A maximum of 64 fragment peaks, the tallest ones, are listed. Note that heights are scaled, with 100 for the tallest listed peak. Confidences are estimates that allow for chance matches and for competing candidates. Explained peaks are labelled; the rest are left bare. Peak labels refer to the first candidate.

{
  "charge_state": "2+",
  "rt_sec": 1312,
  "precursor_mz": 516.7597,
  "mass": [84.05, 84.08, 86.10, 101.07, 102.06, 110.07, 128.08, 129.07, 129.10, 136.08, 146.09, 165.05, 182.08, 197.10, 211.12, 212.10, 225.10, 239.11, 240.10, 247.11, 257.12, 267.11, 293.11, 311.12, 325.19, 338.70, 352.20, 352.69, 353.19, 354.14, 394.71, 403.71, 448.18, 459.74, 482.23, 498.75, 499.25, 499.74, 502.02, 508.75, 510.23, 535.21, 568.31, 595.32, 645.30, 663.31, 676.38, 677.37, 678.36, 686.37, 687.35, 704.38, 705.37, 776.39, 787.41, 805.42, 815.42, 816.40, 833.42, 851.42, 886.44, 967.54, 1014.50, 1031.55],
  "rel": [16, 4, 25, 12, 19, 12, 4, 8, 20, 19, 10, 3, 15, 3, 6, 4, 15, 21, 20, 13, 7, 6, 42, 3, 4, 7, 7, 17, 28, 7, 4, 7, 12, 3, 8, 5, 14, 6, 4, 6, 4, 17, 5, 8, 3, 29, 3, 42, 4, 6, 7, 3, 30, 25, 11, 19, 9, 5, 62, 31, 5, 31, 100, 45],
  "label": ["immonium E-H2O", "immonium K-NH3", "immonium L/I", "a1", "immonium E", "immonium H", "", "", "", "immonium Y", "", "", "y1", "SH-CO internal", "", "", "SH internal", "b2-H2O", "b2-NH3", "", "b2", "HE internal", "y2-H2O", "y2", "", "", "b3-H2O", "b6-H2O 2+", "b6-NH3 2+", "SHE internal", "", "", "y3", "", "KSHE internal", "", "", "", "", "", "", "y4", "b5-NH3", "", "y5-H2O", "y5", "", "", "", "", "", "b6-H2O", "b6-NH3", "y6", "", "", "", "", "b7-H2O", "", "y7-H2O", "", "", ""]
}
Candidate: QQIKSHEY, 99%
Modified residues: none; Chemical formula: C45H69N13O15; Mass error: +1.2 ppm; Explained intensity: 53%; Backbone bonds with an ion: 6 of 7; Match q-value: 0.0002; Protein match: Centromere protein F (CENPF, P49454); Position in protein: 654-661

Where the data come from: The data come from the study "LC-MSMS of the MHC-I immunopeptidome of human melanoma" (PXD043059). The sample was taken from Homo sapiens. Protease digestion: not performed. Data acquired on orbitrap.